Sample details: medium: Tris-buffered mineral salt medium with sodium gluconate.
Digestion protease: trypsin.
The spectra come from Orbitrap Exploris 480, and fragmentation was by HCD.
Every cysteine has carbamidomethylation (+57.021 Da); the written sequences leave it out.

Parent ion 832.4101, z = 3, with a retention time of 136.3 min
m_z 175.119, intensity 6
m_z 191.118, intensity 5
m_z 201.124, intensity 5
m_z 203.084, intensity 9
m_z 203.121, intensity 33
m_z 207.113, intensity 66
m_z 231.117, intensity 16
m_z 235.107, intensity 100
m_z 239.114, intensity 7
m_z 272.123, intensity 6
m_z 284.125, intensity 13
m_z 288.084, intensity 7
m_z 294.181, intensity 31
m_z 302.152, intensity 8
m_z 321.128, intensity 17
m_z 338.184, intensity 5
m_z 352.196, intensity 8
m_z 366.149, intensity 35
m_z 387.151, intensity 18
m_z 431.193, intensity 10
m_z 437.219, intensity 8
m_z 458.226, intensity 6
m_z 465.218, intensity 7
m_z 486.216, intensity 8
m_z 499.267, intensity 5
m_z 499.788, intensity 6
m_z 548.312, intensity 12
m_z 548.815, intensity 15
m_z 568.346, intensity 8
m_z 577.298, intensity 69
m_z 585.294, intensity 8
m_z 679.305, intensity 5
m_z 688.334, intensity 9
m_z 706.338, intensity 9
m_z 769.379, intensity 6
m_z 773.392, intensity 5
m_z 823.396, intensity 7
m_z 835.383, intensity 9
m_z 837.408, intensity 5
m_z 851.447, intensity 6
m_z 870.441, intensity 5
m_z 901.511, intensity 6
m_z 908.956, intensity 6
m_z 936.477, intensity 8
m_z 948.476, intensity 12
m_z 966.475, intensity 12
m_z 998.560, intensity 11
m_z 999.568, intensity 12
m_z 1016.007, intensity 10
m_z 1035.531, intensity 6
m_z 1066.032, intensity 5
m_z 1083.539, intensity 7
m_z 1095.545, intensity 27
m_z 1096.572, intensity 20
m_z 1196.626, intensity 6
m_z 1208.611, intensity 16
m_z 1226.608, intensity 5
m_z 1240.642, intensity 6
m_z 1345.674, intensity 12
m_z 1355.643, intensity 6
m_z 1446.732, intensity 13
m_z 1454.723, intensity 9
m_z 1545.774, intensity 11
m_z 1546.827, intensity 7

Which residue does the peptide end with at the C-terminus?
The residue is lysine (K).

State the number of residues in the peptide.
22 amino acid residues.

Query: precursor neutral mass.
In daltons, 2494.208, from (m/z − 1.00728) × 3.

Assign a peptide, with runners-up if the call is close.
1. YAMVVDDGVVTHLFIEEPGEFK (0.99)

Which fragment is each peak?
201.124 is int(VT); 203.084 is int(AM); 203.121 is int(MV-28); 207.113 is a2; 231.117 is int(MV); 235.107 is b2; 239.114 is int(TH); 272.123 is int(DGV); 284.125 is int(EPG); 288.084 is int(DDG); 294.181 is y2; 302.152 is int(AMV); 338.184 is int(VTH); 352.196 is int(THL); 366.149 is b3; 387.151 is int(VDDG); 431.193 is int(PGEF); 437.219 is a4; 465.218 is b4; 499.267 is int(THLF); 577.298 is y5; 679.305 is b6; 688.334 is y6-18; 706.338 is y6; 773.392 is y13^2+; 835.383 is y7; 851.447 is y15^2+; 908.956 is y16^2+; 948.476 is y8; 966.475 is y17^2+; 1016.007 is y18^2+; 1095.545 is y9; 1208.611 is y10; 1345.674 is y11; 1446.732 is y12; 1545.774 is y13

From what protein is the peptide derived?
Glutathione-dependent peroxiredoxin (Rmet_3122, Q1LIN2), residues 134 to 155.

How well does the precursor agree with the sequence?
The calculated value is m/z 832.4103, and the resulting error is -0.2 ppm.

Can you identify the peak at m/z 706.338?
The signal at m/z 706.338 is annotated y6: the last 6 residues (EPGEFK), charge 1+.